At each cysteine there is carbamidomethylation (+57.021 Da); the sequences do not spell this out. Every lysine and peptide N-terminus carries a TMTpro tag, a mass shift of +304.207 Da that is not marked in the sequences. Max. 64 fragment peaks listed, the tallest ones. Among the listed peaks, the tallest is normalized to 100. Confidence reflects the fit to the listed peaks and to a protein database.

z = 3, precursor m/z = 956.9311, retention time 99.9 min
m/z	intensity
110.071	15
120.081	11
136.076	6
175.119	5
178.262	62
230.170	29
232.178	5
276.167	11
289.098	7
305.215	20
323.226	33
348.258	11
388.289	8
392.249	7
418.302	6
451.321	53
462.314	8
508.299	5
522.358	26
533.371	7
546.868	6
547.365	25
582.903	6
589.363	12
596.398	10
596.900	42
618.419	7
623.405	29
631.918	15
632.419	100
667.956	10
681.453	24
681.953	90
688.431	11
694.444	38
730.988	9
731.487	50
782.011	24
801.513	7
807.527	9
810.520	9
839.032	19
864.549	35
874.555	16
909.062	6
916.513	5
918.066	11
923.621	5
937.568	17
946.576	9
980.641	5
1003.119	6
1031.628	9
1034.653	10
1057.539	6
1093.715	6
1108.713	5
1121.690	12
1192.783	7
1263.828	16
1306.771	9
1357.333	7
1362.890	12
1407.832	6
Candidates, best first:
- SVKGLVAVVTGGASGLGLATAK (99%)
Modified residues: only the fixed ones | Elemental formula: C110[13C]21H229N27[15N]6O36 | Precursor error: +3.0 ppm | Intensity explained: 67% | Cleavages seen: 20 of 21 | Protein: 3-hydroxyacyl-CoA dehydrogenase type-2 (Hsd17b10, A2AFQ2) | Species: Mus musculus | Observed mass: 2867.771 Da | Order taken from the database: V2-K3
Ions assigned: {"632.42": "b_7++", "681.95": "b_8++", "451.32": "y_1+", "731.49": "b_9++", "596.90": "b_6++", "694.44": "y_4+", "864.55": "y_6+", "623.41": "y_3+", "522.36": "y_2+", "547.37": "b_5++", "782.01": "b_10++", "305.22": "intact tag", "839.03": "b_12++", "937.57": "b_15-H2O++", "874.56": "b_13++", "1263.83": "b_7+", "1362.89": "b_8+", "1121.69": "y_9+", "918.07": "b_14++", "1034.65": "y_8+", "1306.77": "y_12+", "807.53": "y_5+", "810.52": "b_11++", "946.58": "b_15++", "1031.63": "b_17++", "462.31": "b_3++", "1192.78": "b_6+", "392.25": "b_1+", "801.51": "b_11-H2O++", "1093.72": "b_5+", "1003.12": "b_16++", "909.06": "b_14-H2O++", "923.62": "b_3+", "980.64": "b_4+"}

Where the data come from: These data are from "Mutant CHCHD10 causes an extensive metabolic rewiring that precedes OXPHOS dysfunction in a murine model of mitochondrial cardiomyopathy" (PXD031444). The sample originates from Mus musculus. Recorded for this sample: material: heart. Proteins were subjected to digestion with trypsin. Fragmentation was carried out by HCD, with Orbitrap Fusion Lumos as the instrument.